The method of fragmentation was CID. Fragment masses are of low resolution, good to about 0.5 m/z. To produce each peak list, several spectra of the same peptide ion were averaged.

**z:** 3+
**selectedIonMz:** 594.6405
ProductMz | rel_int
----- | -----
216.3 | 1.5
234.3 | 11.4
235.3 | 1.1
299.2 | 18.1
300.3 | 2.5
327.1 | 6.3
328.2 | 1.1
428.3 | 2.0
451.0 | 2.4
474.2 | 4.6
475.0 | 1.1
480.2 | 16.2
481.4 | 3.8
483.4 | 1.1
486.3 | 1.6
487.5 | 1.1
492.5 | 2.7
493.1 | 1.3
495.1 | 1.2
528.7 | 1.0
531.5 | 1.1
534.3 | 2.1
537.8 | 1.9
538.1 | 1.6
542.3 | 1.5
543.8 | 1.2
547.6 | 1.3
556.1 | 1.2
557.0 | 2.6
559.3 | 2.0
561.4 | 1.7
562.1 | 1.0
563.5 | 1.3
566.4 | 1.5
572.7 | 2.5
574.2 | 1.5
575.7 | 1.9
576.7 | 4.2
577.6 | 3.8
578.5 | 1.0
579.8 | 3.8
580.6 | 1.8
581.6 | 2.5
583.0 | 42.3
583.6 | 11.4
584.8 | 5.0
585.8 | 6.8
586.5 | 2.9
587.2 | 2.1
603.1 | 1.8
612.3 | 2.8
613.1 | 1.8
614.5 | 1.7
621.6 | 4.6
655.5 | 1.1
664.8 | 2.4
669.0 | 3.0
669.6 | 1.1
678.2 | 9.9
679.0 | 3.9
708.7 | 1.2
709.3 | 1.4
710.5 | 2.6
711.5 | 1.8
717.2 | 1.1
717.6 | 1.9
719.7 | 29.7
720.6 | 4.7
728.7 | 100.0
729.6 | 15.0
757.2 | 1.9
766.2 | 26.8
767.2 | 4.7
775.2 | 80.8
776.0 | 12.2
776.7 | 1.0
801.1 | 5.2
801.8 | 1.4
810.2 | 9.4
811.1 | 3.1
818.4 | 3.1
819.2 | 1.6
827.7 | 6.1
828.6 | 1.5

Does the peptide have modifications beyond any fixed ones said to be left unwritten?
The answer is no.

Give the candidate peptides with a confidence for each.
YYTLEEIQKHKDSK [very high]

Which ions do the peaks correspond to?
y2 = 234.3; a2 = 299.2; b2 = 327.1; b3 = 428.3; y12-H2O 3+ = 480.2; y8 2+ = 492.5; y9 2+ = 557.0; y11 2+ = 678.2; y12-H2O 2+ or y12-NH3 2+ = 719.7; y12 2+ = 728.7; b12 2+ = 775.2; y13 2+ = 810.2; b13 2+ = 818.4

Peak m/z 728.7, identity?
The peak at m/z 728.7 is the ion y12 2+, which here means the last 12 residues (TLEEIQKHKDSK), charge 2+.

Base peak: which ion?
You are looking at y12 2+ at m/z 728.7, which corresponds to the last 12 residues (TLEEIQKHKDSK), charge 2+.